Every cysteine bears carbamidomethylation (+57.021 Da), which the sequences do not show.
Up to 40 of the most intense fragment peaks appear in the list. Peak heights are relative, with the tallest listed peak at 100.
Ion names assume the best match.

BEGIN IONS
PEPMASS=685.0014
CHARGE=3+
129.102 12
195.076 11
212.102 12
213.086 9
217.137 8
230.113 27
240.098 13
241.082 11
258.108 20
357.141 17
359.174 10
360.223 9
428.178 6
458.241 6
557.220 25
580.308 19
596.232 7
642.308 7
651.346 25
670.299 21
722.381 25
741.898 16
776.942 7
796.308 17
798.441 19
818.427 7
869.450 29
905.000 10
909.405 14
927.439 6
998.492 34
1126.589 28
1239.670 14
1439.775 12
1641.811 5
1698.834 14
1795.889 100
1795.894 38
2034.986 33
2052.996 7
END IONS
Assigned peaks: 360.223 (y3); 580.308 (y5); 651.346 (y6); 722.381 (y7); 869.450 (y8); 998.492 (y9); 1126.589 (y10); 1239.670 (y11); 1641.811 (y15); 1698.834 (y16); 1795.889 (y17); 258.108 (b2); 129.102 (y1-H2O); 240.098 (b2-H2O); 241.082 (b2-NH3); 596.232 (b6-H2O); 796.308 (b8-H2O); 230.113 (a2); 2052.996 (parent); 357.141 (int PGSD); 428.178 (int PGSDA); 557.220 (int PGSDAE)
Plausible peptides:
1. QEPGSDAEIKEFAAGYNVK | almost certain
Calculated mass: 2051.9800 Da | Error: +1.2 ppm | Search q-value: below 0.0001 | From protein: Phospholipid hydroperoxide glutathione peroxidase (GPX4, P36968) | Location: 108-126 | Measured neutral mass: 2051.982 Da

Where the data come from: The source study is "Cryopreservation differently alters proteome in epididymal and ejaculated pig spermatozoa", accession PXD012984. Sample: Sus scrofa domesticus. Sample conditions: material: spermatozoa. Protein cleavage by trypsin. Instrument: TripleTOF 5600.